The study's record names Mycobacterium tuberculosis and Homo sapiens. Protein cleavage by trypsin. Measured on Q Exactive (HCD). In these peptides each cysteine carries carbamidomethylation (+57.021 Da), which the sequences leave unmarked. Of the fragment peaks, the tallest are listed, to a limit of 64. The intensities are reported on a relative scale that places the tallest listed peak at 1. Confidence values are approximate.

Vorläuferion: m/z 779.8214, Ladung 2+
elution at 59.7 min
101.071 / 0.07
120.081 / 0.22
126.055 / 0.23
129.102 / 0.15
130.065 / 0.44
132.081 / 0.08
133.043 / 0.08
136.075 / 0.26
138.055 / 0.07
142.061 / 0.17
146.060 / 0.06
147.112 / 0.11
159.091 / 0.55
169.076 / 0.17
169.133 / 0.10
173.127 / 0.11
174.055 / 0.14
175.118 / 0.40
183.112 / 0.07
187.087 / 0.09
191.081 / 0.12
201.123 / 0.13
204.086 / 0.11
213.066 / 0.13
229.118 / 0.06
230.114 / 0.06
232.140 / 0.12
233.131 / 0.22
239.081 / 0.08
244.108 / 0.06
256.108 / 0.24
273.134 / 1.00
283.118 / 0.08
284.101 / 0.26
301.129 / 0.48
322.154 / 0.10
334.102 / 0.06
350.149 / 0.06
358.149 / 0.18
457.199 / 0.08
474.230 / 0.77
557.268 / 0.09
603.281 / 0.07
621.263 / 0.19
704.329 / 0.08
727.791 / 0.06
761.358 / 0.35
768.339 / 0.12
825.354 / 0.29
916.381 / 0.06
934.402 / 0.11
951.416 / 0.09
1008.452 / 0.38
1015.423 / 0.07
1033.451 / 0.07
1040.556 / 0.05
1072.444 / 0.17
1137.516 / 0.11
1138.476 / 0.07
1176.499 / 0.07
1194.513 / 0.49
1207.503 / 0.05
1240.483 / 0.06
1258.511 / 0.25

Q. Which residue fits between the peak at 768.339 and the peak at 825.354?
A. A residue mass of 57.021, that of glycine (G), matches the observed gap of 57.015.

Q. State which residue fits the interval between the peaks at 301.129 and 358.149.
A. Between the peaks lies a gap of 57.020, matching glycine (G), for which the residue mass is 57.021.

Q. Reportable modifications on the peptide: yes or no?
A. Reportable modification: yes; oxidation to kynurenine on W6 and oxidation on M9.

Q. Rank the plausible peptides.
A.
#1 NWGEGW(kyn)GFM(ox)PSDR (prob. 0.90)

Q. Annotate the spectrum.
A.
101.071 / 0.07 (n/a)
120.081 / 0.22 (F immonium)
126.055 / 0.23 (n/a)
129.102 / 0.15 (n/a)
130.065 / 0.44 (n/a)
132.081 / 0.08 (n/a)
133.043 / 0.08 (n/a)
136.075 / 0.26 (n/a)
138.055 / 0.07 (n/a)
142.061 / 0.17 (n/a)
146.060 / 0.06 (n/a)
147.112 / 0.11 (n/a)
159.091 / 0.55 (W immonium)
169.076 / 0.17 (n/a)
169.133 / 0.10 (n/a)
173.127 / 0.11 (n/a)
174.055 / 0.14 (n/a)
175.118 / 0.40 (y1+)
183.112 / 0.07 (n/a)
187.087 / 0.09 (n/a)
191.081 / 0.12 (n/a)
201.123 / 0.13 (n/a)
204.086 / 0.11 (n/a)
213.066 / 0.13 (n/a)
229.118 / 0.06 (n/a)
230.114 / 0.06 (n/a)
232.140 / 0.12 (n/a)
233.131 / 0.22 (n/a)
239.081 / 0.08 (n/a)
244.108 / 0.06 (int. WG)
256.108 / 0.24 (n/a)
273.134 / 1.00 (a2+)
283.118 / 0.08 (b2-H2O+)
284.101 / 0.26 (b2-NH3+)
301.129 / 0.48 (b2+)
322.154 / 0.10 (n/a)
334.102 / 0.06 (n/a)
350.149 / 0.06 (n/a)
358.149 / 0.18 (b3+)
457.199 / 0.08 (y4-NH3+)
474.230 / 0.77 (y4+)
557.268 / 0.09 (y5-CH4SO+)
603.281 / 0.07 (n/a)
621.263 / 0.19 (y5+)
704.329 / 0.08 (n/a)
727.791 / 0.06 (n/a)
761.358 / 0.35 (y7-CH4SO+)
768.339 / 0.12 (y6+)
825.354 / 0.29 (y7+)
916.381 / 0.06 (n/a)
934.402 / 0.11 (n/a)
951.416 / 0.09 (n/a)
1008.452 / 0.38 (y9-CH4SO+)
1015.423 / 0.07 (y8+)
1033.451 / 0.07 (n/a)
1040.556 / 0.05 (n/a)
1072.444 / 0.17 (y9+)
1137.516 / 0.11 (n/a)
1138.476 / 0.07 (n/a)
1176.499 / 0.07 (n/a)
1194.513 / 0.49 (y11-CH4SO+)
1207.503 / 0.05 (n/a)
1240.483 / 0.06 (n/a)
1258.511 / 0.25 (y11+)